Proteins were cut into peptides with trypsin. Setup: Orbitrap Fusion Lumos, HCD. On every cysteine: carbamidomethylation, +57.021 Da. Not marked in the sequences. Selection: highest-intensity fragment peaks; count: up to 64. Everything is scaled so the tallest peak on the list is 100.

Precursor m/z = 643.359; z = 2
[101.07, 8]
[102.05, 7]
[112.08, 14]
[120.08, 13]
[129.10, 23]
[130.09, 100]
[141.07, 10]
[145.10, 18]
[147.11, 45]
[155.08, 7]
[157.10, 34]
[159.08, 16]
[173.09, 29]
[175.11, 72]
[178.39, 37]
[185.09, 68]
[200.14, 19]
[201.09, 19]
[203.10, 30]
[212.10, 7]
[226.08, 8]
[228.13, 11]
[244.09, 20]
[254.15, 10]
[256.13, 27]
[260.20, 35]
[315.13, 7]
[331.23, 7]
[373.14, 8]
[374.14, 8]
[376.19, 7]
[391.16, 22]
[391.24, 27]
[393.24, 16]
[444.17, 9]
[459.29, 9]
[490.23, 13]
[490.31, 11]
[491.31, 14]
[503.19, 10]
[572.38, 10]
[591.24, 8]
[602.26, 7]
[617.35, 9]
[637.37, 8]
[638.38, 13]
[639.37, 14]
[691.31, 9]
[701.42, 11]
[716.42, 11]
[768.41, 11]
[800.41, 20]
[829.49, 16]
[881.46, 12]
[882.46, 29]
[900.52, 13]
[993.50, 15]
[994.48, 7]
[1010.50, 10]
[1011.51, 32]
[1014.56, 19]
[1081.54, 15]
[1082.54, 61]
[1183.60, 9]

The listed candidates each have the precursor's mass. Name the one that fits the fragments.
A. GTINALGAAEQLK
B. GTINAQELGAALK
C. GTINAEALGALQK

Answer: B
How many b and y ions does each candidate match? 6 for A, 10 for B and 6 for C.

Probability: 99%
Matched peaks:
130.09	y1-17
147.11	y1
260.20	y2
129.10	y1-18
1014.56	y10
159.08	b2
829.49	y8
900.52	y9
701.42	y7
572.38	y6
254.15	b3-18
141.07	b2-18
459.29	y5
101.07	immonium Q
102.05	immonium E
331.23	y3